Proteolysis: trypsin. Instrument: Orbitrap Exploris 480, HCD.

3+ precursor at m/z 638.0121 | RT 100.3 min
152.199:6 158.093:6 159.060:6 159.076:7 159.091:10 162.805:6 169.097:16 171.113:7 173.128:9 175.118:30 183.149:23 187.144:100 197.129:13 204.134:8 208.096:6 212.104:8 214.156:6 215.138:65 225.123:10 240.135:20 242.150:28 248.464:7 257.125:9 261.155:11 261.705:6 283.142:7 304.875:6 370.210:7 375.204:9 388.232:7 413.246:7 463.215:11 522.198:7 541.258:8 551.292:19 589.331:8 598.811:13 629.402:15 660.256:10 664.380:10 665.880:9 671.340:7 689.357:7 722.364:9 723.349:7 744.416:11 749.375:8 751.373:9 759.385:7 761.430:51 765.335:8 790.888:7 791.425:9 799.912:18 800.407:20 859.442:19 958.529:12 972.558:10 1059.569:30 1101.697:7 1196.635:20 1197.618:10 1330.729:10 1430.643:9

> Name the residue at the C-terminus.
R, arginine.

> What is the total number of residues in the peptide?
It has 17 residues.

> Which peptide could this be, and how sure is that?
TLVPAAYHTVDDVILER
Assignment confidence: 99%

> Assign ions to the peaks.
mz,ion
158.09,y1-NH3
169.10,PA internal
175.12,y1
187.14,a2
197.13,b2-H2O
215.14,b2
240.14,PAA internal
598.81,y10 2+
629.40,y5
671.34,y11-H2O 2+
744.42,y6
751.37,y13 2+
799.91,y14 2+
800.41,y14 2+ isotope
859.44,y7
958.53,y8
1059.57,y9
1196.64,y10

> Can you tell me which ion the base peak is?
The signal at m/z 187.144 is annotated a2: the first 2 residues (TL), charge 1+, minus CO.